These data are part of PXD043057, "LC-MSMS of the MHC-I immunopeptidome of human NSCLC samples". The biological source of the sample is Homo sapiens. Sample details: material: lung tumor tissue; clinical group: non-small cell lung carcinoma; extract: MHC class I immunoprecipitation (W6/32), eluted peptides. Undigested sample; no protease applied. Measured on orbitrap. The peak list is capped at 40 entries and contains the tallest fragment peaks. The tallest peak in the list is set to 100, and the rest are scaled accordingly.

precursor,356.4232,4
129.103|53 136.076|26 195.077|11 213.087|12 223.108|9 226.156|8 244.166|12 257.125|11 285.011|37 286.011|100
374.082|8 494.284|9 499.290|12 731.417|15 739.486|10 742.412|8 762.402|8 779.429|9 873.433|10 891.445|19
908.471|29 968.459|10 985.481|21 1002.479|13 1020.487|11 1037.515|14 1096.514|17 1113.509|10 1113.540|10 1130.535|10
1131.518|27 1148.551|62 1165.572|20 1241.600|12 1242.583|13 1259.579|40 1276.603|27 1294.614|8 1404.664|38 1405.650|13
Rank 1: QEQEERERRY
ID confidence: 0.99
Modifications: none | Calculated mass: 1421.6648 Da | Precursor error: -0.7 ppm | Backbone bonds with an ion: 7 of 9 | Protein: Drebrin (DBN1, Q16643) | Protein's organism: Homo sapiens | Precursor neutral mass: 1421.664 Da
Fragment annotation:
m/z 136.08: imm. Y
m/z 494.28: y3
m/z 762.40: y5-NH3
m/z 779.43: y5
m/z 891.45: y6-NH3
m/z 908.47: y6
m/z 1020.49: y7-NH3
m/z 1037.52: y7
m/z 1148.55: y8-NH3
m/z 1165.57: y8
m/z 1241.60: b9
m/z 1276.60: y9-H2O
m/z 1294.61: y9